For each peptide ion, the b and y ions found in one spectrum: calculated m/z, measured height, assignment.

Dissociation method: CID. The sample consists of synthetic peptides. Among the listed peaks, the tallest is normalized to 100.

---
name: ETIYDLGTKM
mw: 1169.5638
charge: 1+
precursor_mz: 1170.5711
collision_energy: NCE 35
peak_mz: [344.182,379.201,436.222,507.245,549.307,622.272,664.333,735.356,792.377,827.397,893.425,940.481,1021.520,1041.529]
ab: [2,8,30,2,100,16,46,21,16,51,31,30,16,21]
label: ["b3","y3","y4","b4","y5","b5","y6","b6","b7","y7","b8","y8","b9","y9"]

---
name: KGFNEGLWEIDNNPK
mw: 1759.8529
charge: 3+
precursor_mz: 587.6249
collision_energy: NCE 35
peak_mz: [244.166,288.642,317.153,333.192,350.685,358.208,373.695,415.206,447.235,466.735,472.251,508.246,531.256,576.278,633.299,645.312,657.820,700.362,702.333,714.841,746.383,759.355,788.376,807.881,816.886,829.405,932.462,1015.484,1061.505]
ab: [24,1,3,1,28,12,3,17,3,54,61,41,69,29,10,23,2,100,18,2,85,38,3,3,3,42,34,6,38]
label: ["y2","b5++","b6++","b3","y6++","y3","b7++","y7++","b4","b8++","y4","y8++","b9++","b5","b6","b11++","y11++","y6","b12++","y12++","b7","b13++","y13++","b14++","y14++","y7","b8","y8","b9"]

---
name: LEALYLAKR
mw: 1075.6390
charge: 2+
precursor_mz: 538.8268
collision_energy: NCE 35
peak_mz: [175.119,243.134,244.171,303.214,314.171,325.703,374.251,382.245,417.763,427.255,482.285,487.335,590.318,650.398,703.403,763.482,774.440,834.520,902.535,963.562]
ab: [7,30,3,7,34,10,19,8,100,5,31,43,6,89,5,28,4,71,1,5]
label: ["y1","b2","y4++","y2","b3","y5++","y3","y6++","y7++","b4","y8++","y4","b5","y5","b6","y6","b7","y7","b8","y8"]

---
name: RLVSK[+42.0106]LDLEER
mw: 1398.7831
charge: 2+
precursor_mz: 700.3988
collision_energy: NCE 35
peak_mz: [270.192,304.162,369.261,433.204,456.293,516.272,546.288,626.398,661.315,739.482,774.399,854.509,944.505,967.594,1031.537,1096.636,1130.605,1225.679,1243.689]
ab: [1,36,2,1,2,1,75,6,5,6,3,100,2,8,5,55,5,21,8]
label: ["b2","y2","b3","y3","b4","y8++","y4","b5","y5","b6","y6","b7","y7","b8","y8","b9","y9","b10","y10"]

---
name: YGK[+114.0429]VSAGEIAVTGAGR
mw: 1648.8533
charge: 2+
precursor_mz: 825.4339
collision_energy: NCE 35
peak_mz: [303.178,360.199,461.247,463.230,544.788,560.315,562.298,631.352,649.330,715.392,720.367,744.436,777.389,873.479,906.432,930.500,1001.537,1019.516,1088.569,1090.553,1187.638,1189.621,1290.669,1347.690,1418.727]
ab: [1,9,32,28,3,17,50,32,12,19,24,23,5,8,10,51,30,16,100,13,42,24,8,1,4]
label: ["y3","y4","y5","b3","y12++","y6","b4","y7","b5","y14++","b6","y8","b7","y9","b8","y10","y11","b9","y12","b10","y13","b11","b12","b13","b14"]

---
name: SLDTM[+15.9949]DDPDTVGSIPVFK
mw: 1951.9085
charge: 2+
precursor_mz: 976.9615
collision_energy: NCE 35
peak_mz: [294.181,393.250,417.198,490.302,564.233,603.386,637.835,679.260,690.419,747.440,768.866,794.287,819.390,846.508,876.903,891.340,933.445,947.556,1006.367,1062.583,1107.415,1159.636,1206.483,1263.505,1274.663,1350.537,1389.690,1463.621,1536.725,1659.742,1806.810]
ab: [8,1,2,100,4,5,1,7,4,75,1,28,13,18,6,4,4,9,7,3,8,49,31,7,11,4,13,46,4,4,3]
label: ["y2","y3","b4","y4","b5","y5","y12++","b6","y6","y7","y14++","b7","y15++","y8","y16++","b8","y17++","y9","b9","y10","b10","y11","b11","b12","y12","b13","y13","b14","y14","b16","b17"]

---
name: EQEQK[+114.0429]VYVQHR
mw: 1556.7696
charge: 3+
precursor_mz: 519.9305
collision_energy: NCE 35
peak_mz: [156.593,175.119,220.622,258.108,270.156,312.178,351.688,387.151,401.222,428.712,440.236,510.243,522.291,539.305,559.777,586.320,623.807,650.841,692.336,702.368,801.437,856.416]
ab: [1,6,3,9,15,21,80,2,31,20,67,3,19,73,2,24,1,48,5,100,8,2]
label: ["y2++","y1","y3++","b2","y4++","y2","y5++","b3","y6++","b6++","y3","b7++","y7++","y4","b8++","y8++","b9++","y9++","b10++","y5","y6","b6"]

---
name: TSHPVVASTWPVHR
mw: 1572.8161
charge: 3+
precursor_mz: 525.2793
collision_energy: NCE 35
peak_mz: [175.119,189.087,254.653,261.637,312.178,326.146,346.690,347.693,398.217,411.246,423.199,440.730,441.733,477.251,508.299,533.769,576.320,582.296,621.336,624.846,692.373,693.375,694.378,700.359,779.405,795.426,880.452,882.458,953.495,1066.532]
ab: [2,1,21,2,5,9,2,9,3,7,5,2,3,2,100,1,1,1,4,33,9,15,15,5,4,2,14,3,1,4]
label: ["y1","b2","y4++","b5++","y2","b3","b7++","y5++","y6++","y3","b4","b9++","y7++","y8++","y4","b10++","y10++","b11++","b6","y11++","b7","y12++","y5","b13++","b8","y6","b9","y7","y8","b10"]